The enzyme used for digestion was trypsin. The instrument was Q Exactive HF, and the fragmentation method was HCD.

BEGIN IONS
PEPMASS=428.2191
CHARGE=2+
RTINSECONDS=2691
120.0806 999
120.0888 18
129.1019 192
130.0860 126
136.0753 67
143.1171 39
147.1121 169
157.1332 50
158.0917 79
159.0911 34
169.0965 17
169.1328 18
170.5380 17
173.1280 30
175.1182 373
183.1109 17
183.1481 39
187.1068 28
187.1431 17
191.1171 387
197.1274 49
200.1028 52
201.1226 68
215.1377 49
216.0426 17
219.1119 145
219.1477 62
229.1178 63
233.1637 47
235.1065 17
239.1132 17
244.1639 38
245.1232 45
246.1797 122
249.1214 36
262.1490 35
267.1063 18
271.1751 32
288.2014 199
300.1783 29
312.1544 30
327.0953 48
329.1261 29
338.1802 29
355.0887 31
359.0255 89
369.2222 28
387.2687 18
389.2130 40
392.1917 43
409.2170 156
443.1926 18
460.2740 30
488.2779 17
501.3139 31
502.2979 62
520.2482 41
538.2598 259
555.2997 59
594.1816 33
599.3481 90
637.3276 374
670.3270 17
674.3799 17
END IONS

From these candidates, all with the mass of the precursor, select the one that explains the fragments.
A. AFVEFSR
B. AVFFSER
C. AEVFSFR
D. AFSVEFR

A = AFVEFSR.

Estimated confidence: 99%
Peak assignments: 120.0806 -> imm. F; 191.1171 -> a2; 637.3276 -> y5; 175.1182 -> y1; 538.2598 -> y4; 409.2170 -> y3; 219.1119 -> b2; 158.0917 -> y1-NH3; 201.1226 -> int. VE-CO; 229.1178 -> int. VE; 245.1232 -> y2-NH3; 392.1917 -> y3-NH3; 520.2482 -> y4-H2O; 262.1490 -> y2; 235.1065 -> int. FS